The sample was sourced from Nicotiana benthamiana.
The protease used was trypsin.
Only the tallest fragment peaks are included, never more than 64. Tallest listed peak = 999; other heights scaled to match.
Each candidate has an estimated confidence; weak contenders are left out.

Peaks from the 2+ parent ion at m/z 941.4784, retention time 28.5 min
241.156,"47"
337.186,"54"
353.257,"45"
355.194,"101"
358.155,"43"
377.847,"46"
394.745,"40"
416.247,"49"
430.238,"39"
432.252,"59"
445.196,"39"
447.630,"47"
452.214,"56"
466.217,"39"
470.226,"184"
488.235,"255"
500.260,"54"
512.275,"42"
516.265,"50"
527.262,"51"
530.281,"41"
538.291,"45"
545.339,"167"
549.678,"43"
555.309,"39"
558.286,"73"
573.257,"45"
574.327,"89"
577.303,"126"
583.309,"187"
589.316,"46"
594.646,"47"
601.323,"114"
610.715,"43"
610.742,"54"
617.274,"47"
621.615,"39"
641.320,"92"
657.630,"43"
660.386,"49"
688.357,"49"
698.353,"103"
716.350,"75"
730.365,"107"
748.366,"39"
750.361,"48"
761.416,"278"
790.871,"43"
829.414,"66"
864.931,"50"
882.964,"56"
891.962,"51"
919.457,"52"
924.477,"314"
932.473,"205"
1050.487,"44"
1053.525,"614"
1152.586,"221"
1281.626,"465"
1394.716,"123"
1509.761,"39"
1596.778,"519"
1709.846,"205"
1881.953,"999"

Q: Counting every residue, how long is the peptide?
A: 16 residues in total.

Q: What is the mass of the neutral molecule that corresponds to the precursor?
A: 1880.942 Da, i.e. (m/z − 1.00728) × 2.

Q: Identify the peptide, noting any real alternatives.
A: TAISDIEVEYTDIKER
Match confidence: 0.99

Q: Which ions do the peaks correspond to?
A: y3 (432.25) | y4 (545.34) | y6 (761.42) | y7 (924.48) | y8 (1053.53) | y8²⁺ (527.26) | y9 (1152.59) | y10 (1281.63) | y10²⁺ (641.32) | y11 (1394.72) | y12 (1509.76) | y13 (1596.78) | y14 (1709.85) | b5 (488.24) | b6 (601.32) | b7 (730.37) | b8 (829.41) | b4-H2O (355.19) | b5-H2O (470.23) | b6-H2O (583.31) | prec-H2O²⁺ (932.47) | prec (1881.95) | int. SDIE (445.20)

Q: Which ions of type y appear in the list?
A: y3, y4, y6, y7, y8, y9, y10, y11, y12, y13 and y14.